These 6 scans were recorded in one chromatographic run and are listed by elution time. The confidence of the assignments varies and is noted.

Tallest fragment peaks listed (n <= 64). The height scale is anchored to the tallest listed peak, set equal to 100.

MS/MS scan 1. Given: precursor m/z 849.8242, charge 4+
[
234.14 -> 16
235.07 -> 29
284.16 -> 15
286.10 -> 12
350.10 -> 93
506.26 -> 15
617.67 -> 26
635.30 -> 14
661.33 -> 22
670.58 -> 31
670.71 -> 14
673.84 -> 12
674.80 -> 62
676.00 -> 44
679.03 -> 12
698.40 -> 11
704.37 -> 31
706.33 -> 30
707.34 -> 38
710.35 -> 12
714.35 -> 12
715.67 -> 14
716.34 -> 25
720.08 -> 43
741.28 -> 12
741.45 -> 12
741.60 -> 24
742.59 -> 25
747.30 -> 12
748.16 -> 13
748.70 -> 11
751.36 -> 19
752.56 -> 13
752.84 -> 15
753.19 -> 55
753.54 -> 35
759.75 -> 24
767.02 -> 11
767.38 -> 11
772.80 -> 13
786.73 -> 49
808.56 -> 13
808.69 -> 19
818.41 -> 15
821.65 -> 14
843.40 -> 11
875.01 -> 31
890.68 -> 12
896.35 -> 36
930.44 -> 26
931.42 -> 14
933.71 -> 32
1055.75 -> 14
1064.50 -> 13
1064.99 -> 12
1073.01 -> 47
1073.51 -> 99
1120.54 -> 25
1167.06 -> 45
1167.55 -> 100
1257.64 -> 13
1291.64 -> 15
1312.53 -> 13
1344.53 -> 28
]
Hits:
* SM(+15.99)DMTQPEGEHSSHEGM(+15.99)EGMDMSHAESANSK | 0.50
* SM(+15.99)DM(+15.99)TQPEGEHSSHEGMEGMDMSHAESANSK | 0.15
* SM(+15.99)DMTQPEGEHSSHEGMEGM(+15.99)DMSHAESANSK | 0.10
* SM(+15.99)DMTQPEGEHSSHEGMEGMDM(+15.99)SHAESANSK | 0.10
The fragments leave the site open.
Fragment assignments (top candidate):
234.14  y2
235.07  b2
286.10  b3-CH4SO
350.10  b3
506.26  y5
635.30  y6
706.33  y7
747.30  y14++
843.40  y8
896.35  y25+++

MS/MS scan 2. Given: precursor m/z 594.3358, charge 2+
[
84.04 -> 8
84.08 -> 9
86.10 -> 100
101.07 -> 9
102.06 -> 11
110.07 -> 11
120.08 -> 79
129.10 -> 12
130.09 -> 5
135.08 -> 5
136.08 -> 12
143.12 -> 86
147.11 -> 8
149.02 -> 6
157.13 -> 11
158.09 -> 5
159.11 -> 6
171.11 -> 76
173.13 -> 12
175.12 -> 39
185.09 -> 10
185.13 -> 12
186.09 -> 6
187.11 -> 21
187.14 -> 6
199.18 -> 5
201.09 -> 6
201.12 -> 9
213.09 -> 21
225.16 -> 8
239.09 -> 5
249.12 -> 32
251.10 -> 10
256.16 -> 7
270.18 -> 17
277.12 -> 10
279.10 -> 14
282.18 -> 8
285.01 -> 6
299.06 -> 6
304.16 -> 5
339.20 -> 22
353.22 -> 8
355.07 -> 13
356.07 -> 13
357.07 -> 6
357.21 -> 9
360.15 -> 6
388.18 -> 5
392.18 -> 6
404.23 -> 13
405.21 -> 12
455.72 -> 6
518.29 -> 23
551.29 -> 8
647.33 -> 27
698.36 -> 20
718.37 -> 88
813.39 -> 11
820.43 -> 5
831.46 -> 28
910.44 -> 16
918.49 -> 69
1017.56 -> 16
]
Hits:
* GIVSIAELTER | 0.99
Fragment assignments:
84.04  immonium E-H2O
86.10  immonium L/I
102.06  immonium E
143.12  a2
157.13  internal IA-CO
158.09  y1-NH3
159.11  internal VS-CO
171.11  b2
173.13  internal SI-CO
175.12  y1
185.13  internal IA
187.11  internal VS
201.09  internal AE
201.12  internal SI
270.18  b3
304.16  y2
339.20  b4-H2O
357.21  b4
388.18  y3-NH3
405.21  y3
518.29  y4
647.33  y5
718.37  y6
831.46  y7
918.49  y8
1017.56  y9

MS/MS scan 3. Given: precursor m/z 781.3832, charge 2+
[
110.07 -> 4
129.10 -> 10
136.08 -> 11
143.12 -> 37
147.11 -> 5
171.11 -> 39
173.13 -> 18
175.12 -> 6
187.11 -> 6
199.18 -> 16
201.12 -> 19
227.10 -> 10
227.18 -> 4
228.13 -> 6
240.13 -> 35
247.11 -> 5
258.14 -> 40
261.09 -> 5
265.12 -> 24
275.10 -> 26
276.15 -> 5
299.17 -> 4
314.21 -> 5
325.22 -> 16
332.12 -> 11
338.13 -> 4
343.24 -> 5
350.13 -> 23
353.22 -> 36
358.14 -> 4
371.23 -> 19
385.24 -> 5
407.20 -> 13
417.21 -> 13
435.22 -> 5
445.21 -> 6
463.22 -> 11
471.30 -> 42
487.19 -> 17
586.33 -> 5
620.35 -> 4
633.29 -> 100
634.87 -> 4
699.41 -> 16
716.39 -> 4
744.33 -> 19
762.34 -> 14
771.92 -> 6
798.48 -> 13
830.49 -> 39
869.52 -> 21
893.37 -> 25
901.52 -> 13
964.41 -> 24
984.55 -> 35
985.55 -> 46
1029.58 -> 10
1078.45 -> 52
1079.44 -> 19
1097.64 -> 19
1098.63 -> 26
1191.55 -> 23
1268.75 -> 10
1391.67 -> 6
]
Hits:
* AVSLINAMEPEMEK | 0.99
Fragment assignments:
129.10  y1-H2O
143.12  a2
147.11  y1
171.11  b2
173.13  internal SL-CO
187.11  internal VS
199.18  internal LI-CO
201.12  internal SL
227.10  internal EP
227.18  internal LI
228.13  internal IN
240.13  b3-H2O
258.14  b3
261.09  internal ME
276.15  y2
299.17  internal INA
314.21  internal SLI
332.12  internal AME
343.24  a4
353.22  b4-H2O
358.14  internal MEP
371.23  b4
407.20  y3
487.19  internal MEPE
633.29  y5
744.33  y6-H2O
762.34  y6
893.37  y7
964.41  y8
1078.45  y9
1191.55  y10
1391.67  y12

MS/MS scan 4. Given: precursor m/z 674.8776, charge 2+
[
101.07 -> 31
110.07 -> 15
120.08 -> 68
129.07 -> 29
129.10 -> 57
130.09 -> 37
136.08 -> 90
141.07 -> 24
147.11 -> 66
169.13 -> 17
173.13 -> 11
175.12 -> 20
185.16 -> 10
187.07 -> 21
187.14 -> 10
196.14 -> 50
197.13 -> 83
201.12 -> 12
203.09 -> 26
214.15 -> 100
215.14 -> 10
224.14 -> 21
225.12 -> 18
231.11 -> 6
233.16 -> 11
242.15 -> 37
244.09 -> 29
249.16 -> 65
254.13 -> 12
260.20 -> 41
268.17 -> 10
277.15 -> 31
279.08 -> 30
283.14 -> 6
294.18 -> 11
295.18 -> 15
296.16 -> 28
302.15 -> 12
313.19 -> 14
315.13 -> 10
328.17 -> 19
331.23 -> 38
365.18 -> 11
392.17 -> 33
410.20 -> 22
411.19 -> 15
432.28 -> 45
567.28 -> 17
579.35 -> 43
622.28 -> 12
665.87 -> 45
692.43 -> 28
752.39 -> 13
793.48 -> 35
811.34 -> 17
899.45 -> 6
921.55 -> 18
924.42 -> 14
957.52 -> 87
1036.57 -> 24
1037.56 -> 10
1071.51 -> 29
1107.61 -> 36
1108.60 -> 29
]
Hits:
* QLADQTLFTALK | 0.99
Fragment assignments:
101.07  a1
120.08  immonium F
129.10  y1-H2O
130.09  y1-NH3
147.11  y1
187.07  internal AD
187.14  internal TL-CO
197.13  internal TL-H2O
214.15  a2
215.14  internal TL
224.14  b2-H2O
225.12  b2-NH3
242.15  b2
244.09  internal DQ
260.20  y2
295.18  b3-H2O
296.16  b3-NH3
313.19  b3
315.13  internal ADQ
331.23  y3
410.20  b4-H2O
411.19  b4-NH3
432.28  y4
579.35  y5
665.87  parent-H2O++
692.43  y6
752.39  b7-H2O
793.48  y7
899.45  b8-H2O
921.55  y8
1036.57  y9
1107.61  y10

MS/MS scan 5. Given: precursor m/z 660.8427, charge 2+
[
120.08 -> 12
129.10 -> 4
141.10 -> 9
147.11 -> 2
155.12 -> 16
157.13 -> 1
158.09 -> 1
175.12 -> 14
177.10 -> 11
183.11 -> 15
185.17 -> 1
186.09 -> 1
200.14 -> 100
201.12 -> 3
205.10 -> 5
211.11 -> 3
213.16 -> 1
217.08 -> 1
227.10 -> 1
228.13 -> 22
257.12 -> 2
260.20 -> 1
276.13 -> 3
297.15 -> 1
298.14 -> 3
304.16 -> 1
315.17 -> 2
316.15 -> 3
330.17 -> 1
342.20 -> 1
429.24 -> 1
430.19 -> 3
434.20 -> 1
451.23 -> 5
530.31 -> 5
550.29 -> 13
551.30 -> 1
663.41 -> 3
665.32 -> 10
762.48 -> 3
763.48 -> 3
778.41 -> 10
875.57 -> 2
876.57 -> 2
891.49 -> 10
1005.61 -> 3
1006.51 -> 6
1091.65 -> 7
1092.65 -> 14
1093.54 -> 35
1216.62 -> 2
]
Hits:
* NISDLLDVFER | 0.99
Fragment assignments:
120.08  immonium F
158.09  y1-NH3
175.12  y1
183.11  internal IS-H2O
200.14  a2
201.12  internal IS
211.11  b2-NH3
228.13  b2
297.15  b3-H2O
298.14  b3-NH3
304.16  y2
315.17  b3
316.15  internal ISD
342.20  internal DLL
429.24  internal ISDL
430.19  b4
434.20  y3-NH3
451.23  y3
550.29  y4
665.32  y5
778.41  y6
891.49  y7
1006.51  y8
1093.54  y9

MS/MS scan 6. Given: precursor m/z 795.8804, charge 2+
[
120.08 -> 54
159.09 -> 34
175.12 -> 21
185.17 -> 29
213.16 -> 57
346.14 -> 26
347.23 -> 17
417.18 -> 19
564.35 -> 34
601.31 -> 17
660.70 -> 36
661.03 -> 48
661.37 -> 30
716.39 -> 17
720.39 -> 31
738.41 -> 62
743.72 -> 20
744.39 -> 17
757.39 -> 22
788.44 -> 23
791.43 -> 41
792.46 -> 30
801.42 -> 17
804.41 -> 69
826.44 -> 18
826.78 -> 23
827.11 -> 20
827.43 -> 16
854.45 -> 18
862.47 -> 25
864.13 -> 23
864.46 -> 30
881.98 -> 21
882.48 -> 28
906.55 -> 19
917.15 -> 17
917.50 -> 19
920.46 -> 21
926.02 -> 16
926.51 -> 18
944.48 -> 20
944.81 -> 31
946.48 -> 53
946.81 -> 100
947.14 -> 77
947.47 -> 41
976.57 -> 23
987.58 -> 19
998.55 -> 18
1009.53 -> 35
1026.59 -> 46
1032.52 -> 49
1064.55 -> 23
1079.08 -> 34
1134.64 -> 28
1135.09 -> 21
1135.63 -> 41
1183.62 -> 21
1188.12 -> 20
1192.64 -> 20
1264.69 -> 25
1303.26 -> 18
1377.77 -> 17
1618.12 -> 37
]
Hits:
* ESFAM(+15.99)FAAMLESLK | 0.90
Fragment assignments:
120.08  immonium F
346.14  b3-H2O
347.23  y3
417.18  b4-H2O
720.39  y6
791.43  y7
862.47  y8
1009.53  y9

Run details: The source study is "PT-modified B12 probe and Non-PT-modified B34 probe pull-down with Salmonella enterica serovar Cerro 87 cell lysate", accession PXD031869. Species sampled: Salmonella enterica subsp. enterica serovar Cerro. Streptavidin bead pull-down with biotinylated DNA probes, SDS-PAGE, in-gel trypsin digestion, Strata X desalting, nano-LC C18 (44 min gradient), Q Exactive HCD MS/MS, Mascot search. Recorded for this sample: strain: Cerro 87; material: cell lysate pull-down; medium: LB; treatment: PT-modified DNA probe B12 pull-down. The protein sample was treated with trypsin for digestion. MS used: Q Exactive.